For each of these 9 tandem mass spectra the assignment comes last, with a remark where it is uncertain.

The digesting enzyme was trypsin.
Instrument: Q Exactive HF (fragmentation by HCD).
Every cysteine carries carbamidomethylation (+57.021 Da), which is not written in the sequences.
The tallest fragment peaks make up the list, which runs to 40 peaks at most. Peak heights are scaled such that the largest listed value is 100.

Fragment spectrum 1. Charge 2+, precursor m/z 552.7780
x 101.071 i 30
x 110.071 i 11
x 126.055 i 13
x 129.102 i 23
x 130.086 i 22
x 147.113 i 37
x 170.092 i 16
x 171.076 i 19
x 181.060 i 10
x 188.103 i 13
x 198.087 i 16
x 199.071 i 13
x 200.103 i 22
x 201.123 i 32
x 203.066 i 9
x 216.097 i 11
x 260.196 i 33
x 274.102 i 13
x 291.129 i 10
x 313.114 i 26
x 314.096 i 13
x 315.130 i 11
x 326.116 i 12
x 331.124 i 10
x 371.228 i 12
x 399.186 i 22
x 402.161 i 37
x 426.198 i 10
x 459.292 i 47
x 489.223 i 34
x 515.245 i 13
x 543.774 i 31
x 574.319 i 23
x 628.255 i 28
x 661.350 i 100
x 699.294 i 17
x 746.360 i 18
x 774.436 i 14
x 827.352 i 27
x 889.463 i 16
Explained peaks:
147.11: y1
260.20: y2
459.29: y4
574.32: y5
661.35: y6
774.44: y7
889.46: y8
216.10: b2
331.12: b3
129.10: y1-H2O
130.09: y1-NH3
371.23: y3-NH3
198.09: b2-H2O
199.07: b2-NH3
313.11: b3-H2O
314.10: b3-NH3
426.20: b4-H2O
628.26: b6-H2O
699.29: b7-H2O
827.35: b8-H2O
101.07: a1
188.10: a2
543.77: precursor-H2O++
200.10: int(AQ)
201.12: int(IS)
203.07: int(SD)
274.10: int(SDA)
315.13: int(DAQ)
402.16: int(SDAQ)
Best candidate: QSDISDAQIK (almost certain, 99%)
Mass error: -4.0 ppm
Cleavages seen: 7 of 9
Order not fixed by the main ion series: Q1-S2, A7-Q8

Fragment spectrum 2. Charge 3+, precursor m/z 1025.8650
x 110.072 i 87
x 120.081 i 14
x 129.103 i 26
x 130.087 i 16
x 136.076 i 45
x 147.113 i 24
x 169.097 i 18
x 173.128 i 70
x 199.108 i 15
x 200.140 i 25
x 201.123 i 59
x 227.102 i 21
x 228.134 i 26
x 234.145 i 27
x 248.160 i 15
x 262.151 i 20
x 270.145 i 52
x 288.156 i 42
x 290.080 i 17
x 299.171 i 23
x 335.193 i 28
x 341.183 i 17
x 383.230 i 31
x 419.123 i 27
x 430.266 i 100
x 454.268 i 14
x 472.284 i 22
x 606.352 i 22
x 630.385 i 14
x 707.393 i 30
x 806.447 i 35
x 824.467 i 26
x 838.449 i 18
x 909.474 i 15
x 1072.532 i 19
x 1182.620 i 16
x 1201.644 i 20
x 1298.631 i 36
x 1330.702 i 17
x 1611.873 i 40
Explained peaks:
147.11: y1
234.15: y2
430.27: y4
630.39: y6
824.47: y8
1201.64: y11
1330.70: y12
1611.87: y15
806.45: y15++
201.12: b2
288.16: b3
472.28: b5
129.10: y1-H2O
130.09: y1-NH3
270.15: b3-H2O
383.23: b4-H2O
454.27: b5-H2O
173.13: a2
169.10: int(PA)
200.14: int(LN-CO)
228.13: int(LN)
290.08: int(CE)
299.17: int(ALN)
419.12: int(CEE)
110.07: H immonium
136.08: Y immonium
Best candidate: SISLACEEYALNLPAIETYIGHSIPVSK (highly likely, 90%)
Mass error: +3.2 ppm
Cleavages seen: 11 of 27
Order not fixed by the main ion series: S1-I2, L4-A5, C6-L13, P14-I16, T18-I20, G21-H22, S23-I24, P25-V26

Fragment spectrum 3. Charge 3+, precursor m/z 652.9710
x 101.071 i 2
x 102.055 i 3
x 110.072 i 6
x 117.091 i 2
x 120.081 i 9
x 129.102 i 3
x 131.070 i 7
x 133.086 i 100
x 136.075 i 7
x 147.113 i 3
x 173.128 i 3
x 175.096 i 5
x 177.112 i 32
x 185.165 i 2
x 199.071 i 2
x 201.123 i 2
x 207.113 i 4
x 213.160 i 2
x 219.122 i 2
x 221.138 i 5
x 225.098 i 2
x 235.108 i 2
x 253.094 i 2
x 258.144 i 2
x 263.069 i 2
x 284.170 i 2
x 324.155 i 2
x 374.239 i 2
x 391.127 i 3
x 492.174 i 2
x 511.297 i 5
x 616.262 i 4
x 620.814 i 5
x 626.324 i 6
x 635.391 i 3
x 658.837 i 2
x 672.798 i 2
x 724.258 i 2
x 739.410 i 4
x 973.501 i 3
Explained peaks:
147.11: y1
374.24: y3
511.30: y4
626.32: y5
739.41: y6
973.50: y8
263.07: b2
391.13: b3
492.17: b4
129.10: y1-H2O
258.14: y2-NH3
199.07: b2-CH4SO
724.26: b6-H2O
101.07: Q immonium
102.06: E immonium
110.07: H immonium
120.08: F immonium
136.08: Y immonium
Best candidate: M(ox)DQTYSLESFLN(deam)HVQK (almost certain, 99%)
Mass error: -1.2 ppm
Cleavages seen: 9 of 15
Order not fixed by the main ion series: M1-D2, Y5-E8, S9-F10, V14-Q15

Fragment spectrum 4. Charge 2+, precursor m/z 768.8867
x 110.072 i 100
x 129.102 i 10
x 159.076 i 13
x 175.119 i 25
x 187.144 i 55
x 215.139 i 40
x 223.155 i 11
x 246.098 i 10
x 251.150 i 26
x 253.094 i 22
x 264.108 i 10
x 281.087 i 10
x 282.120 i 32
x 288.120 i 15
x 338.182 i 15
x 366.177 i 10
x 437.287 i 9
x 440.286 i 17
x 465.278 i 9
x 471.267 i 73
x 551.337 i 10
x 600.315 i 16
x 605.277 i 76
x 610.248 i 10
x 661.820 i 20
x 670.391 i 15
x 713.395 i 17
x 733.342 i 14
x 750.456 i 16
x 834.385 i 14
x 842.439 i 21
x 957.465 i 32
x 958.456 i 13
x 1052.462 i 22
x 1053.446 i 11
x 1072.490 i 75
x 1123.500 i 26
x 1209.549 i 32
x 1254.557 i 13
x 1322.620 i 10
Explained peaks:
175.12: y1
471.27: y4
600.32: y5
713.40: y6
842.44: y7
957.47: y8
1072.49: y9
1209.55: y10
605.28: y10++
661.82: y11++
215.14: b2
465.28: b4
187.14: a2
437.29: a4
223.16: int(LH-CO)
251.15: int(LH)
253.09: int(HD)
366.18: int(LHD)
110.07: H immonium
Best candidate: TILHDDELEPAQR (almost certain, 99%)
Mass error: +0.6 ppm
Cleavages seen: 9 of 12
Order not fixed by the main ion series: T1-I2, P10-Q12

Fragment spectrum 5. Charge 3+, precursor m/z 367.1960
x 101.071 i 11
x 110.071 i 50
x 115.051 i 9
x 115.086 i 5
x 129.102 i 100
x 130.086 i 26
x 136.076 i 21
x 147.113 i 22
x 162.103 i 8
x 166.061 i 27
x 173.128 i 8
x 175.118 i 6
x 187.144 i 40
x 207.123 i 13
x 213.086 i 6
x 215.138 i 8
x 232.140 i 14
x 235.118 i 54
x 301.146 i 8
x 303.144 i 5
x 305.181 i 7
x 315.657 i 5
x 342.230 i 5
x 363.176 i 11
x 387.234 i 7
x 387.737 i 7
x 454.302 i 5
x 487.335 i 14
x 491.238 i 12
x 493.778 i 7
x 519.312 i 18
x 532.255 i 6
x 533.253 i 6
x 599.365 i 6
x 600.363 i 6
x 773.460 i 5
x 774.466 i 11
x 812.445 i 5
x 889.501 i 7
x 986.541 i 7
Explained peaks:
147.11: y1
487.34: y4
342.23: y6++
129.10: y1-H2O
130.09: y1-NH3
Best candidate: N(deam)GEDPVAIRK (more likely than not, 65%)

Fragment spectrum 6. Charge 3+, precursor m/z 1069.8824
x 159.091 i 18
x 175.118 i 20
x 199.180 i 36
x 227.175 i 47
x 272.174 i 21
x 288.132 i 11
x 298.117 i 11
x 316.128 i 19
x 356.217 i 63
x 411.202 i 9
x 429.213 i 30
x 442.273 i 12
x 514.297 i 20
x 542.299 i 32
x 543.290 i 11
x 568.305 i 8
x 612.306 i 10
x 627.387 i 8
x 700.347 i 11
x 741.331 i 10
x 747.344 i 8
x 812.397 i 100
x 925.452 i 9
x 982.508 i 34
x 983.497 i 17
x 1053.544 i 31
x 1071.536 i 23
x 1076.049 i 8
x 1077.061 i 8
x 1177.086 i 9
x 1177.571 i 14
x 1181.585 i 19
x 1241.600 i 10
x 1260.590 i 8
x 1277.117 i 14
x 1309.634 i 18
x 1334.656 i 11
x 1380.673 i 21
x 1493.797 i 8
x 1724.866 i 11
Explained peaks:
175.12: y1
812.40: y7
982.51: y9
1053.54: y10
1181.59: y11
1380.67: y13
1493.80: y14
1076.05: y21++
1177.09: y23++
1241.60: y24++
1277.12: y25++
227.18: b2
356.22: b3
542.30: b4
199.18: a2
514.30: a4
288.13: int(EW-CO)
298.12: int(EW-H2O)
316.13: int(EW)
411.20: int(LEW-H2O)
429.21: int(LEW)
159.09: W immonium
Best candidate: LLEWIAESN(deam)GSVALTELAQQAGLPNSTTHR (highly likely, 85%)
Mass error: +1.4 ppm
Cleavages seen: 14 of 29
Order not fixed by the main ion series: S8-N9, G10-E16, A18-Q19, G22-L23, P24-H29

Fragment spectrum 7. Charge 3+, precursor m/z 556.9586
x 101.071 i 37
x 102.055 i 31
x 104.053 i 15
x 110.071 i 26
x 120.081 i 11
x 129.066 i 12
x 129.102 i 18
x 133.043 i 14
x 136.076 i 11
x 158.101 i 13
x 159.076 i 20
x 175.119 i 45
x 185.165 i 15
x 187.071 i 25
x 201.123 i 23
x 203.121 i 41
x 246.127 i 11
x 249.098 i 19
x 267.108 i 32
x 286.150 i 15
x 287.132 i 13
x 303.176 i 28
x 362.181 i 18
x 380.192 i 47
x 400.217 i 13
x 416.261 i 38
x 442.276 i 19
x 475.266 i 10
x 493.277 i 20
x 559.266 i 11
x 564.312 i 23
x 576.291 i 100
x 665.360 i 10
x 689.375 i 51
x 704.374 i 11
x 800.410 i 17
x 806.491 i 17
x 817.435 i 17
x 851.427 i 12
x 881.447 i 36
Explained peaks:
175.12: y1
303.18: y2
416.26: y3
576.29: y4
689.38: y5
817.44: y6
267.11: b2
380.19: b3
493.28: b4
564.31: b5
665.36: b6
851.43: b8
286.15: y2-NH3
559.27: y4-NH3
800.41: y6-NH3
249.10: b2-H2O
362.18: b3-H2O
475.27: b4-H2O
704.37: b7-H2O
102.06: a1
159.08: int(TG)
187.07: int(GE)
101.07: Q immonium
110.07: H immonium
133.04: C(cam) immonium
Best candidate: EHLLATGEQLCLQR with an M+1 precursor (almost certain, 99%)
Cleavages seen: 11 of 13
Order not fixed by the main ion series: E1-H2, G7-E8

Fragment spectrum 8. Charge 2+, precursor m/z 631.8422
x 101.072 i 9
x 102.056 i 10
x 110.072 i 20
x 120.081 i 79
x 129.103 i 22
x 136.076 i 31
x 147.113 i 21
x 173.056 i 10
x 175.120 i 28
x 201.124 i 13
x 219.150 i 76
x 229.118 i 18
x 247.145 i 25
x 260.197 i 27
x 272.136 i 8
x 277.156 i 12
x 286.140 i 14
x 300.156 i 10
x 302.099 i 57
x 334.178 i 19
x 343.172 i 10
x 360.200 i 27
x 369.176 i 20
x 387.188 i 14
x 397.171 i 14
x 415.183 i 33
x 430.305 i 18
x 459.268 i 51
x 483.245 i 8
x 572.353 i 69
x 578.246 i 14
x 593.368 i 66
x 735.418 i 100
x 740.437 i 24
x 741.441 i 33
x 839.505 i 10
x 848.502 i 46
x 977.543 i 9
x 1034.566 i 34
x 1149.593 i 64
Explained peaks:
175.12: y1
360.20: y3
459.27: y4
572.35: y5
735.42: y6
848.50: y7
977.54: y8
1034.57: y9
1149.59: y10
229.12: b2
286.14: b3
415.18: b4
272.14: y2-NH3
343.17: y3-NH3
397.17: b4-H2O
201.12: a2
387.19: a4
173.06: int(N(deam)G)
277.16: int(LY)
300.16: int(GEL)
302.10: int(N(deam)GE)
102.06: E immonium
136.08: Y immonium
Best candidate: IN(deam)GELYIVANR (almost certain, 99%)
Mass error: +2.5 ppm
Cleavages seen: 9 of 10
Order not fixed by the main ion series: A9-N10

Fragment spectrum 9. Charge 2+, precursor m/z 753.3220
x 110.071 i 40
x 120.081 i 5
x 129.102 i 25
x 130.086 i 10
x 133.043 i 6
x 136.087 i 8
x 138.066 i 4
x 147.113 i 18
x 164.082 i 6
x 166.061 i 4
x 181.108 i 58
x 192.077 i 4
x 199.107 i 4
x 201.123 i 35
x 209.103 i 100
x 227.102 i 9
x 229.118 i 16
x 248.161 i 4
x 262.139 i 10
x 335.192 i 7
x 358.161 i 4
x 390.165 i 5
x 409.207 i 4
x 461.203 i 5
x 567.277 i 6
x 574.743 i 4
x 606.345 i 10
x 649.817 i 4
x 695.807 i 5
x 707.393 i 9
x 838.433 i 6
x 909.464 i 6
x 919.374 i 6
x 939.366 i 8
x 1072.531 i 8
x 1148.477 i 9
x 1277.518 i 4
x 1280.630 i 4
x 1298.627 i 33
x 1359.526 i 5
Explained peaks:
147.11: y1
262.14: y2
409.21: y3
567.28: y5
919.37: y8
1148.48: y10
574.74: y10++
1277.52: y11
695.81: y12++
229.12: b2
358.16: b3
939.37: b8
1359.53: b12
129.10: y1-H2O
130.09: y1-NH3
201.12: a2
120.08: F immonium
Best candidate: DLETQSQDGTFDK with a sodium ion in place of a proton (+21.982 Da) (unlocalised) (highly likely, 90%)